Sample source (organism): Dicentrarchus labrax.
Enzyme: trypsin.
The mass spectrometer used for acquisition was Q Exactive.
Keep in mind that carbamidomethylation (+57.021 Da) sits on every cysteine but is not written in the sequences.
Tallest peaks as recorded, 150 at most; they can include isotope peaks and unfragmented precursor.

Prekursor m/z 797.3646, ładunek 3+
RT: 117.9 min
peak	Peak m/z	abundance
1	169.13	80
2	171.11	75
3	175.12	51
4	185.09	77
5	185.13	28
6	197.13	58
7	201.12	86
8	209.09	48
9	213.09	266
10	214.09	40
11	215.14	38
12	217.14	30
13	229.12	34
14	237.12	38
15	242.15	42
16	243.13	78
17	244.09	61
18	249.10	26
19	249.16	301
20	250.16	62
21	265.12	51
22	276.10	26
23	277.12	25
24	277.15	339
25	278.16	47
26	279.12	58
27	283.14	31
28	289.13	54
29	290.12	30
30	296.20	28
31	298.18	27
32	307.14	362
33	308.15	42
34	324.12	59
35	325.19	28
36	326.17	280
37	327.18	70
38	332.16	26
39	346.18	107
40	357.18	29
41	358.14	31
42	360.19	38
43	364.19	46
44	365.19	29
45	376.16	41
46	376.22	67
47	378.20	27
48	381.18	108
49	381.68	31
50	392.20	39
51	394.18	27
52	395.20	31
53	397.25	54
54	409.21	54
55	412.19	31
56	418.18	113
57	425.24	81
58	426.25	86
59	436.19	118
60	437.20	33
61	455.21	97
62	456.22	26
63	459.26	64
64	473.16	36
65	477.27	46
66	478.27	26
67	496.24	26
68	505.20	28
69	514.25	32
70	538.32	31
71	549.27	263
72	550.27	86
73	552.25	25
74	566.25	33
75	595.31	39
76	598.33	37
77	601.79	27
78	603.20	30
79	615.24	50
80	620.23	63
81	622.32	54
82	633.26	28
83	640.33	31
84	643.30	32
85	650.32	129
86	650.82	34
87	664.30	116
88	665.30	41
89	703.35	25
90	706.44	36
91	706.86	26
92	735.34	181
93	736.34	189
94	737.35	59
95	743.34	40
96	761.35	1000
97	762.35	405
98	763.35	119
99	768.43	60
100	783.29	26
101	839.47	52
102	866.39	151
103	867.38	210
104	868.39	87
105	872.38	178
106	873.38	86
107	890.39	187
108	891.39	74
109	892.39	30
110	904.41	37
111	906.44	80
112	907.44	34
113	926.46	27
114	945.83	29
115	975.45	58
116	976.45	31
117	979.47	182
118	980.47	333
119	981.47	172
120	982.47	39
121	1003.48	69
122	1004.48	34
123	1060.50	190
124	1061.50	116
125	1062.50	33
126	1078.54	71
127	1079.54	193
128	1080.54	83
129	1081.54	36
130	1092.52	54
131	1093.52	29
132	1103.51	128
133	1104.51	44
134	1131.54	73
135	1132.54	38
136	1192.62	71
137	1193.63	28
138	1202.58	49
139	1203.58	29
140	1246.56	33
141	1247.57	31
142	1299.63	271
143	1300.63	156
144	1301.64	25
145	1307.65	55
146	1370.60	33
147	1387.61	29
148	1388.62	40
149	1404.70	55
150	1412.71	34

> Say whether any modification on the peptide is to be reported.
No reportable modification.

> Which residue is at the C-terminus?
K, lysine.

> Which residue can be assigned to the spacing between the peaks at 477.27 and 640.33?
Peak-to-peak difference 163.06; matches tyrosine (Y), residue mass 163.06.

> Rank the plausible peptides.
LYVTYFGGNEDAGLEPDLECK
Match confidence: near certain, 99%

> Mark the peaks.
171.11 -> internal GL, 185.09 -> internal PD-28, 201.12 -> internal VT, 213.09 -> internal PD, 214.09 -> internal PD isotope, 215.14 -> internal LE-28, 229.12 -> internal DL, 237.12 -> internal TY-28, 242.15 -> internal AGL, 243.13 -> internal LE, 244.09 -> internal NE, 249.16 -> a2, 250.16 -> a2 isotope, 265.12 -> internal TY, 277.15 -> b2, 278.16 -> b2 isotope, 289.13 -> y2-18, 290.12 -> y2-17, 307.14 -> y2, 308.15 -> y2 isotope, 326.17 -> internal PDL, 327.18 -> internal PDL isotope, 346.18 -> internal YVT-18, 357.18 -> internal DAGL, 358.14 -> internal GGNE, 364.19 -> internal YVT, 376.16 -> internal FGGN, 376.22 -> b3, 381.18 -> y6(2+), 381.68 -> y6(2+) isotope, 394.18 -> internal TYF-18, 412.19 -> internal TYF, 418.18 -> y3-18, 436.19 -> y3, 455.21 -> internal LEPD, 456.22 -> internal LEPD isotope, 459.26 -> b4-18, 477.27 -> b4, 478.27 -> b4 isotope, 549.27 -> y4, 550.27 -> y4 isotope, 615.24 -> internal PDLEC, 622.32 -> b5-18, 640.33 -> b5, 664.30 -> y5, 665.30 -> y5 isotope, 743.34 -> y6-18, 761.35 -> y6, 762.35 -> y6 isotope, 763.35 -> y6 2nd isotope, 872.38 -> y7-18, 873.38 -> y7-18 isotope, 890.39 -> y7, 891.39 -> y7 isotope, 892.39 -> y7 2nd isotope, 1003.48 -> y8, 1004.48 -> y8 isotope, 1060.50 -> y9, 1061.50 -> y9 isotope, 1062.50 -> y9 2nd isotope, 1131.54 -> y10, 1132.54 -> y10 isotope, 1246.56 -> y11, 1247.57 -> y11 isotope, 1387.61 -> b13, 1388.62 -> b13 isotope
Further peaks fit a co-eluting peptide: LAM(ox)QEFMILPVGAANFHEAMR (3+, m/z 798.06): 175.12 -> y1, 185.13 -> b2, 332.16 -> b3, 643.30 -> y5, 904.41 -> y7, 975.45 -> y8, 1103.51 -> y10, 1202.58 -> y11, 1299.63 -> y12, 1412.71 -> y13